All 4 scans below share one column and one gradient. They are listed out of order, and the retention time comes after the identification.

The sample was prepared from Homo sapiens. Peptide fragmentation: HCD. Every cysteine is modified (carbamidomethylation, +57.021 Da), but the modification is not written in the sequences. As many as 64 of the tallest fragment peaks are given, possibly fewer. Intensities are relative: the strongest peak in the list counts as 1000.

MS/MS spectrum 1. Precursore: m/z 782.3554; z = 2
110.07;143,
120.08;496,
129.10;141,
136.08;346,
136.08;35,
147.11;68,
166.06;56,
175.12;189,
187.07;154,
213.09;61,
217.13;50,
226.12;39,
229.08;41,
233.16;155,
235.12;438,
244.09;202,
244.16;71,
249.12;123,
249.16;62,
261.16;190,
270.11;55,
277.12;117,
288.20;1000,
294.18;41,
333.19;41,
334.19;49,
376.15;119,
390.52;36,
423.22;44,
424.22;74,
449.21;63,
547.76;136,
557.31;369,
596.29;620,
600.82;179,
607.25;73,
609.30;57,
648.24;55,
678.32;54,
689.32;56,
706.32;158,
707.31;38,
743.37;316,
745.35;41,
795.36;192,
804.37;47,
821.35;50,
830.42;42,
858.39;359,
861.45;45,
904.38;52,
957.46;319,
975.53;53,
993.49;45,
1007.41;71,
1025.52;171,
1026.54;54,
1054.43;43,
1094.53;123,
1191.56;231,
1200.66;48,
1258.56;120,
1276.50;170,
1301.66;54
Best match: GEGEPHVDGEPGDLR (prob. 0.99)
Peak annotations: 110.07 is Imm-H, 175.12 is y1, 187.07 is b2, 235.12 is PH internal, 244.09 is b3, 270.11 is PGD internal, 288.20 is y2, 334.19 is PHV internal, 449.21 is PHVD internal, 547.76 is y10 2+, 557.31 is y5, 596.29 is y11 2+, 607.25 is b6, 678.32 is a7, 689.32 is y13 2+, 706.32 is b7, 743.37 is y7, 821.35 is b8, 858.39 is y8, 957.46 is y9, 1007.41 is b10, 1191.56 is y11, 1276.50 is b13
RT: 44.0 min

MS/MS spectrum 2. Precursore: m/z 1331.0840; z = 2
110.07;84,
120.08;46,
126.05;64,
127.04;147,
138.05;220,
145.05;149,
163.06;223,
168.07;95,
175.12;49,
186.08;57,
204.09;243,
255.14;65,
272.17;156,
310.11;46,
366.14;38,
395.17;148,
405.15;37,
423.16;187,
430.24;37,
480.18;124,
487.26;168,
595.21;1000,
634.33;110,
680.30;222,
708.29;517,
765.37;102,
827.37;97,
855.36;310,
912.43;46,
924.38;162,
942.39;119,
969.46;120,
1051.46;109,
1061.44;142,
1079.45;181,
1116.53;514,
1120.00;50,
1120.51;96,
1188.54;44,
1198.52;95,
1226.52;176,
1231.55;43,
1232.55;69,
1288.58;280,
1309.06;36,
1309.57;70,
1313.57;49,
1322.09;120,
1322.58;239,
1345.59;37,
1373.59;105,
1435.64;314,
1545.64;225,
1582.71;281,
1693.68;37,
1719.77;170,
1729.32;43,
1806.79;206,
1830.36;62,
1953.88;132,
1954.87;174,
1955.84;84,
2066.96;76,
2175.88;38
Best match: (pyro)-QSSHGDIFSHFFGDFGFMFGGTPR (prob. 0.99)
Peak annotations: 110.07 is Imm-H, 120.08 is Imm-F, 175.12 is y1, 255.14 is y2-NH3, 272.17 is y2, 395.17 is a4, 405.15 is b4-H2O, 423.16 is b4, 430.24 is y4, 480.18 is b5, 487.26 is y5, 595.21 is b6, 634.33 is y6, 680.30 is a7, 708.29 is b7, 765.37 is y7, 827.37 is a8, 855.36 is b8, 912.43 is y8, 924.38 is b9-H2O, 942.39 is b9, 969.46 is y9, 1051.46 is a10, 1061.44 is b10-H2O, 1079.45 is b10, 1116.53 is y10, 1120.00 is y20 2+, 1120.51 is y20 2+ isotope, 1188.54 is y21 2+, 1198.52 is a11, 1226.52 is b11, 1231.55 is y11, 1288.58 is y12, 1322.09 is prec-H2O 2+, 1322.58 is prec-NH3 2+, 1345.59 is a12, 1373.59 is b12, 1435.64 is y13, 1545.64 is b14, 1582.71 is y14, 1719.77 is y15, 1806.79 is y16, 1953.88 is y17, 2066.96 is y18
RT: 59.0 min

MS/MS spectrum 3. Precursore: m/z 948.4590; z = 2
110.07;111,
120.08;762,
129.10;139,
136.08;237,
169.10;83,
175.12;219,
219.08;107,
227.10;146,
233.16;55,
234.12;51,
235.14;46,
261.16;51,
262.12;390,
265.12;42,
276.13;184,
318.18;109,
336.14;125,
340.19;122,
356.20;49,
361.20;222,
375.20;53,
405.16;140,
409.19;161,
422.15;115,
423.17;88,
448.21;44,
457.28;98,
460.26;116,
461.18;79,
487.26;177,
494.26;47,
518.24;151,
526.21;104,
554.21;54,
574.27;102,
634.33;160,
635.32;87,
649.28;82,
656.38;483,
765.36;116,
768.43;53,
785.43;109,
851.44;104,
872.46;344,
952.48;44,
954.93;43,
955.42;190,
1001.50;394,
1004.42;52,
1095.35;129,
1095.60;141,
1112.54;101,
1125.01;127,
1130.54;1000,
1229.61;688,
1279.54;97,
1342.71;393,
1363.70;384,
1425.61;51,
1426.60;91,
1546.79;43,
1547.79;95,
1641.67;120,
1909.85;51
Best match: MSMGFLVEESEPVVWR (prob. 0.99)
Peak annotations: 120.08 is Imm-F, 175.12 is y1, 219.08 is b2, 227.10 is EP internal, 233.16 is FL-CO internal, 261.16 is FL internal, 318.18 is GFL internal, 336.14 is MGF internal, 361.20 is y2, 423.17 is SMGF internal, 460.26 is y3, 526.21 is a5, 554.21 is b5, 649.28 is b6-H2O, 656.38 is y5, 785.43 is y6, 872.46 is y7, 1001.50 is y8, 1112.54 is y9-H2O, 1130.54 is y9, 1229.61 is y10, 1342.71 is y11, 1546.79 is y13
RT: 53.5 min

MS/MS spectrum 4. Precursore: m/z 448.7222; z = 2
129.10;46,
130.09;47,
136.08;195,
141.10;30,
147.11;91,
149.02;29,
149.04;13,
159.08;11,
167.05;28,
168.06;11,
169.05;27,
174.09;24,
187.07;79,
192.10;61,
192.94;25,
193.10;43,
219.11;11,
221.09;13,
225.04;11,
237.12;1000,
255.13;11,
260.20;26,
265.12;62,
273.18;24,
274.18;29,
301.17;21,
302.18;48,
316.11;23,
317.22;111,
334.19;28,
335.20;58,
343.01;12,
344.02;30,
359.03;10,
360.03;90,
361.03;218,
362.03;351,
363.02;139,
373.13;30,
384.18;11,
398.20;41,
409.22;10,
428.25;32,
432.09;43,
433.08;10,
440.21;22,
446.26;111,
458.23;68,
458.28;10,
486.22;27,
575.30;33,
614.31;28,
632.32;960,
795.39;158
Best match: TYGEEGLK (prob. 0.99)
Peak annotations: 129.10 is y1-H2O, 130.09 is y1-NH3, 136.08 is Imm-Y, 147.11 is y1, 159.08 is GE-CO internal, 187.07 is GE internal, 193.10 is YG-CO internal, 221.09 is YG internal, 237.12 is a2, 260.20 is y2, 265.12 is b2, 316.11 is GEE internal, 317.22 is y3, 373.13 is GEEG internal, 398.20 is y7 2+, 428.25 is y4-H2O, 446.26 is y4, 575.30 is y5, 614.31 is y6-H2O, 632.32 is y6, 795.39 is y7
RT: 27.0 min